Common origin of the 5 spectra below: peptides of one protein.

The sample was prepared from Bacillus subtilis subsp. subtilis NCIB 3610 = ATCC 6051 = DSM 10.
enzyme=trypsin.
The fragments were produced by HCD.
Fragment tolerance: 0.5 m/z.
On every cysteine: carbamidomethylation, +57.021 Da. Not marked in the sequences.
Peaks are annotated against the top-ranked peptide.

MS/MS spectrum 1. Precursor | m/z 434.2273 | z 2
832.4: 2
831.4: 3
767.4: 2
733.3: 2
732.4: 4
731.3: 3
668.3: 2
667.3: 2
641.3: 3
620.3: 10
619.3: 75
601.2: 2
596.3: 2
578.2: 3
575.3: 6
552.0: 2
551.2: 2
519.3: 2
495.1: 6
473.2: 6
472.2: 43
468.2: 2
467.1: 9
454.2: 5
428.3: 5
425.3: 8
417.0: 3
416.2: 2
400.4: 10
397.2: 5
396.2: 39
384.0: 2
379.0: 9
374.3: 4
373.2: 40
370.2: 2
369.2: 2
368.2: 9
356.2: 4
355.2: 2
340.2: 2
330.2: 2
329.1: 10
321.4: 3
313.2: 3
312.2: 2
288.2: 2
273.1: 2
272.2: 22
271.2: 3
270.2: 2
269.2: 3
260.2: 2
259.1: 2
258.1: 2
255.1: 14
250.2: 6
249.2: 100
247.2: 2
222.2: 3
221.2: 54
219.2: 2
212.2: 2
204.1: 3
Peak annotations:
  272.2 y2
  373.2 y3
  472.2 y4
  619.3 y5
  249.2 b2
  396.2 b3
  495.1 b4
  596.3 b5
  255.1 y2-NH3
  355.2 y3-H2O
  356.2 y3-NH3
  454.2 y4-H2O
  578.2 b5-H2O
  221.2 a2
  368.2 a3
  379.0 y6++ or b3-NH3
  374.3 y3 M+1
  397.2 b3 M+1
  473.2 y4 M+1
  620.3 y5 M+1
Best candidate: [-17.0265]-QHFVTPR
ID confidence: 0.99

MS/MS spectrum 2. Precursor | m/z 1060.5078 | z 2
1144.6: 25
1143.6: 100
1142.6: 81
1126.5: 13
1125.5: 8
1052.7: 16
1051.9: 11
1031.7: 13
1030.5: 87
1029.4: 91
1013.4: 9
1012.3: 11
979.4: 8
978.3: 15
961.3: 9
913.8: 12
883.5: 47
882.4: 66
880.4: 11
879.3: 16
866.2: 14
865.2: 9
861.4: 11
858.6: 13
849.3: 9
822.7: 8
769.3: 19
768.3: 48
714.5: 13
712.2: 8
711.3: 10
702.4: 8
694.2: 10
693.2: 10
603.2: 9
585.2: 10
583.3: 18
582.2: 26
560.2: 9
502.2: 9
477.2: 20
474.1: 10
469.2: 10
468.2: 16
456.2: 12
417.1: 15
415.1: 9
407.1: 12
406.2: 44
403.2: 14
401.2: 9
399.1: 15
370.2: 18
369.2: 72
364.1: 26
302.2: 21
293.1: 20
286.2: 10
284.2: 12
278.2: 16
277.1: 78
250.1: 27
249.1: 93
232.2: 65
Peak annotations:
  232.2 y2
  369.2 y3
  468.2 y4
  582.2 y5
  711.3 y6
  768.3 y7
  882.4 y8
  1029.4 y9
  1142.6 y10
  714.5 y13++
  277.1 b2
  406.2 b3
  477.2 b4
  879.3 b8
  560.2 b5-H2O
  861.4 b8-H2O
  249.1 a2
  370.2 y3 M+1
  407.1 b3 M+1
  769.3 y7 M+1
  880.4 b8 M+1
  883.5 y8 M+1
Best candidate: LYEATDGEVLFNGENVHGR
ID confidence: 0.99

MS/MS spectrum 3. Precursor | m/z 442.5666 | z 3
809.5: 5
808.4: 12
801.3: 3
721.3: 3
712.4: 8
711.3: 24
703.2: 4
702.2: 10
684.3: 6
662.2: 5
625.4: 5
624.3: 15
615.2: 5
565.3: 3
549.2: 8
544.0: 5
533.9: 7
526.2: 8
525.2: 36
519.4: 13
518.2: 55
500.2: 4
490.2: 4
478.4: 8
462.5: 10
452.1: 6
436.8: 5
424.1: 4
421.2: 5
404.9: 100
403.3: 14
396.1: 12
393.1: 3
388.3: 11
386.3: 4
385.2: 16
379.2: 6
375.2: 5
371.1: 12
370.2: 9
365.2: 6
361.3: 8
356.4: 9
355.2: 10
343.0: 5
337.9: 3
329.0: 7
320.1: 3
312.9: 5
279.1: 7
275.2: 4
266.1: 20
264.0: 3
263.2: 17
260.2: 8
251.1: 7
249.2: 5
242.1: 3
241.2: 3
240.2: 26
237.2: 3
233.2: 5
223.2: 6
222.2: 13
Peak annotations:
  260.2 y2
  388.3 y3
  525.2 y4
  263.2 y4++
  624.3 y5
  711.3 y6
  808.4 y7
  404.9 y7++
  462.5 y8++
  240.2 b2
  403.3 b3
  518.2 b4
  615.2 b5
  702.2 b6
  801.3 b7
  370.2 y3-H2O
  371.1 y3-NH3
  222.2 b2-H2O
  385.2 b3-H2O
  500.2 b4-H2O
  375.2 a3
  386.3 b3-H2O M+1
  519.4 b4 M+1
  526.2 y4 M+1
  625.4 y5 M+1
  703.2 b6 M+1
  712.4 y6 M+1
  809.5 y7 M+1
Best candidate: [-17.0265]-QKYDPSVHQLK
ID confidence: 0.99

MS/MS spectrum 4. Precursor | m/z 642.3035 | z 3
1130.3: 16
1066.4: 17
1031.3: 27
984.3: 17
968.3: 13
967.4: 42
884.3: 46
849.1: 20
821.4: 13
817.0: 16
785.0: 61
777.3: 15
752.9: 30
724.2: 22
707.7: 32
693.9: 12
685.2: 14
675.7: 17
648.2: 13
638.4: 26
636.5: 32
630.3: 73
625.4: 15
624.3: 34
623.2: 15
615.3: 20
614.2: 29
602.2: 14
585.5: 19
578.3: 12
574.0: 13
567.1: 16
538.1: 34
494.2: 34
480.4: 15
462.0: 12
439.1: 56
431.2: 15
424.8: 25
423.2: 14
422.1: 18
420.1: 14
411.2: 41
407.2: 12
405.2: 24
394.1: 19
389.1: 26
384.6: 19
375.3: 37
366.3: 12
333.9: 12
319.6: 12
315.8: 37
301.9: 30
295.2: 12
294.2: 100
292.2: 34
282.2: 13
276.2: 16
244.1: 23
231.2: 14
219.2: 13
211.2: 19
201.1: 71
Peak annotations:
  294.2 y2
  494.2 y4
  623.2 y5
  724.2 y6
  884.3 y7
  1031.3 y8
  1130.3 y9
  707.7 y11++
  785.0 y13++
  849.1 y14++
  648.2 b6
  276.2 y2-H2O
  405.2 y3-H2O
  777.3 b7-H2O
  201.1 a2
  630.3 b6-H2O or y10-H2O++
  636.5 parent-H2O+++
Best candidate: EVKPGHFVM[+15.9949]CTEAEFK
ID confidence: 0.99

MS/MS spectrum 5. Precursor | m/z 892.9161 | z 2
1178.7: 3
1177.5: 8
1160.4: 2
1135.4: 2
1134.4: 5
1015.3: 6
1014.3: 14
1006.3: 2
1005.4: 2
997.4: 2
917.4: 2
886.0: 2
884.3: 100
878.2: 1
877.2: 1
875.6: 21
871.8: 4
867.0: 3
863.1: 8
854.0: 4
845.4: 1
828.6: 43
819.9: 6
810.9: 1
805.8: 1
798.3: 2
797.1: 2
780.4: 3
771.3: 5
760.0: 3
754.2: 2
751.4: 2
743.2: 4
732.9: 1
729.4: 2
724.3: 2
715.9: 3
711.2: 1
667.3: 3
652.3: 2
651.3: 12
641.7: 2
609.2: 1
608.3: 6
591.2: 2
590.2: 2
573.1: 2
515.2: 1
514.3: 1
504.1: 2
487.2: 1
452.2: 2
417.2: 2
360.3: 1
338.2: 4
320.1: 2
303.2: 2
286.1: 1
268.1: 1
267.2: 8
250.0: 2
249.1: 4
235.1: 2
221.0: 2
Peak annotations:
  303.2 y2
  417.2 y4
  504.1 y5
  651.3 y6
  780.4 y7
  1014.3 y9
  1177.5 y10
  667.3 y11++
  760.0 y13++
  828.6 y14++
  267.2 b2
  338.2 b3
  608.3 b5
  771.3 b6
  1005.4 b8
  1134.4 b9
  249.1 b2-H2O
  591.2 b5-NH3
  884.3 parent-H2O++
  609.2 b5 M+1
  652.3 y6 M+1
  1006.3 b8 M+1
  1015.3 y9 M+1
  1135.4 b9 M+1
  1178.7 y10 M+1
Best candidate: EHANRYPHEFSGGQR
ID confidence: 0.99

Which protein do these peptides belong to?
Oligopeptide transport ATP-binding protein OppF (oppF, P24137).

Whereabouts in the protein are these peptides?
QHFVTPR (13-19), LYEATDGEVLFNGENVHGR (58-76), EHANRYPHEFSGGQR (142-156), QKYDPSVHQLK (268-278), EVKPGHFVMCTEAEFK (287-302).

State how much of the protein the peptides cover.
68 out of 305 residues (22%).